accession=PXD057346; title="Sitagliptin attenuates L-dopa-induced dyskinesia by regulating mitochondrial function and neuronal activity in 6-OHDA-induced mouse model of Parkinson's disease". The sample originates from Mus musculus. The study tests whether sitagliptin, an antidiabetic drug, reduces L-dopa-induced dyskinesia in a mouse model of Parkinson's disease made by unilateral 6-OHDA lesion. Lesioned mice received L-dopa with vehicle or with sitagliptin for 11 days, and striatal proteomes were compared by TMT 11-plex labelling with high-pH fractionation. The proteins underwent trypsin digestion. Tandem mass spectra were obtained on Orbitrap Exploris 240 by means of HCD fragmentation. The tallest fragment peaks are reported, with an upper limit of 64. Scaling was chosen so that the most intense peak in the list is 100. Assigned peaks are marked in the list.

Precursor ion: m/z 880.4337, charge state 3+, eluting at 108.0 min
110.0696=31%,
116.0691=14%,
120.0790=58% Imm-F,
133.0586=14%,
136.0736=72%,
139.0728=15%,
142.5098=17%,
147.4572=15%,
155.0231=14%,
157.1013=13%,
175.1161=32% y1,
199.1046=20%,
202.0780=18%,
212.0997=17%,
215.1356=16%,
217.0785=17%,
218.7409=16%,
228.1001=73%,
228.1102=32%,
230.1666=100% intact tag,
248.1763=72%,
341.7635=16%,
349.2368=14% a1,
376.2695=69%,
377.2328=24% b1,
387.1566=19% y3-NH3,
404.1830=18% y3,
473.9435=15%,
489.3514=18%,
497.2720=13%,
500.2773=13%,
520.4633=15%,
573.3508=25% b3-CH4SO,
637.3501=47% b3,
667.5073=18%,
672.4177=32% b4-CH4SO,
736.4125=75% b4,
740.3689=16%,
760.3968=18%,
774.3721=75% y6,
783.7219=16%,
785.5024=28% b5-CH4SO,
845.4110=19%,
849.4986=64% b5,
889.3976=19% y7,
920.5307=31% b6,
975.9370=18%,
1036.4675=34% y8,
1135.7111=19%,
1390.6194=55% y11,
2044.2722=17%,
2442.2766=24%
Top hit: (+229.16)-FM(+15.99)LVLASNQPEQFDWAINDR
Probability correct: 90%
Runners-up: -
Modified residues: a TMT 6/10/11-plex tag on the N-terminus and oxidation on M2 | Calculated mass: 2638.3053 Da | Precursor mass error: -9.8 ppm | Share of listed intensity explained: 48% | Protein: ATPase family AAA domain-containing protein 3A (Atad3a, Q925I1) | Location: 446-465 | Organism: Mus musculus | Precursor neutral mass: 2638.279 Da | Order not shown by the fragments: M2-L3, S7-Q9, P10-Q12, W15-I17, N18-D19